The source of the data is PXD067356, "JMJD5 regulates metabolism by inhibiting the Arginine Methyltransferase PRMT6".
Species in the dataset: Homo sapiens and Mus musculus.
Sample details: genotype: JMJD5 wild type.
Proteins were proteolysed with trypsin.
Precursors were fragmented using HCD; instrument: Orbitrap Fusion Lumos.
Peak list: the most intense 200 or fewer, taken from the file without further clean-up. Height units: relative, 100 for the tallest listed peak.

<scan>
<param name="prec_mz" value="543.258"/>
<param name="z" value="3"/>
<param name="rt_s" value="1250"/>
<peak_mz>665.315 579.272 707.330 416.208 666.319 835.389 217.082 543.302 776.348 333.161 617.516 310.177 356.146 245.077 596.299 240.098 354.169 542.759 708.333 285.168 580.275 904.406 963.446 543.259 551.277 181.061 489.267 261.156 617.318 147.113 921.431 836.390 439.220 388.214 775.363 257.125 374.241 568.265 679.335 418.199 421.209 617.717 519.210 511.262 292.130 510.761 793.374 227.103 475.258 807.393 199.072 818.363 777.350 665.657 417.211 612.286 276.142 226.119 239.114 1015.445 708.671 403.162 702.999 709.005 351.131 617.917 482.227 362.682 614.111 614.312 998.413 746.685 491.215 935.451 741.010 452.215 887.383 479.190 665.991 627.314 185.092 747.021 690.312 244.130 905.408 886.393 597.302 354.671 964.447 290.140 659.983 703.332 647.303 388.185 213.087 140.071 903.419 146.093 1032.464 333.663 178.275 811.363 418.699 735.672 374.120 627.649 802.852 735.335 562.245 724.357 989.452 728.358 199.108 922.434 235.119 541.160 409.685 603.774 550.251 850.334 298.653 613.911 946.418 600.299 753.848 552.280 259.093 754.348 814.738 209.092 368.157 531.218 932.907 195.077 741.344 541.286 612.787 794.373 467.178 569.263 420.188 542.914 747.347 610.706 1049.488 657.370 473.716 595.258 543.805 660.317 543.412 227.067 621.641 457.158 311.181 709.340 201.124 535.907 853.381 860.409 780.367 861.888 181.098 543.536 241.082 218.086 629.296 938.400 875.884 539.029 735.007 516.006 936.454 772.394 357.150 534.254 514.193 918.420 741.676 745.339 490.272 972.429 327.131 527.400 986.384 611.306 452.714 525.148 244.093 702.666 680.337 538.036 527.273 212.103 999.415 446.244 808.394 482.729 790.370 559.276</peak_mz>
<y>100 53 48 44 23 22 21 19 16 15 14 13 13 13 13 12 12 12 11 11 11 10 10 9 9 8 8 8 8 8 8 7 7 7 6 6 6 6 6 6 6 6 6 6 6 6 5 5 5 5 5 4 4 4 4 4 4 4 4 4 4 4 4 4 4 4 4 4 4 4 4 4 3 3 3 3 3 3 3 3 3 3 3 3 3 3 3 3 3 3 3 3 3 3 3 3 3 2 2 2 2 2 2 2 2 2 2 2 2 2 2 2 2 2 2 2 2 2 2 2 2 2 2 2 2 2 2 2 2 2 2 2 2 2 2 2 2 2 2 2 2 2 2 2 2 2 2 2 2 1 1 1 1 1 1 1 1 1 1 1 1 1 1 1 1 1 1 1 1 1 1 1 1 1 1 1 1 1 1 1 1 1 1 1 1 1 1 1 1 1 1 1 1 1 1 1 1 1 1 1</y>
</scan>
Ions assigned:
665.315: y5+
579.272: b4+
707.330: b5+
416.208: b3+
666.319: y5+ iso1
835.389: b6+
776.348: y6-NH3+
333.161: y5++
310.177: y2+
356.146: int. PEE
354.169: b5++
708.333: b5+ iso1
285.168: b2+
580.275: b4+ iso1
904.406: y7-NH3+
963.446: b7+
543.259: precursor+++
551.277: a4+
147.113: y1+
921.431: y7+
836.390: b6+ iso1
439.220: y3+
388.214: a3+
775.363: y6-H2O+
257.125: int. QQ
568.265: y4+
679.335: a5+
418.199: b6++
421.209: y3-H2O+
519.210: int. PEEY
292.130: int. YQ
793.374: y6+
227.103: int. PE
807.393: a6+
818.363: b6-NH3+
777.350: y6-NH3+ iso1
417.211: b3+ iso1
226.119: int. QP
482.227: b7++
935.451: a7+
452.215: y7-H2O++
905.408: y7-NH3+ iso1
354.671: b5++ iso1
964.447: b7+ iso1
290.140: b4++
647.303: y5-H2O+
388.185: y6-H2O++
903.419: y7-H2O+
1032.464: y8-NH3+
333.663: y5++ iso1
418.699: b6++ iso1
562.245: b4-NH3+
199.108: int. PE-CO
922.434: y7+ iso1
409.685: b6-NH3++
550.251: y4-H2O+
946.418: b7-NH3+
552.280: a4+ iso1
259.093: int. EE
209.092: int. PE-H2O
794.373: y6+ iso1
420.188: int. YQQ
1049.488: y8+
473.716: b7-NH3++
311.181: y2+ iso1
709.340: b5+ iso2
241.082: int. EE-H2O
936.454: a7+ iso1
357.150: int. PEE iso1
452.714: y7-H2O++ iso1
680.337: a5+ iso1
808.394: a6+ iso1
482.729: b7++ iso1
Rank 1: RQMYQQQPEEYK
Confidence: 99%
Mods: none; Chemical formula: C70H106N20O23S; Monoisotopic mass: 1626.7460 Da; Share of listed intensity explained: 61%; Protein's organism: Homo sapiens; Order taken from the database: R1-Q2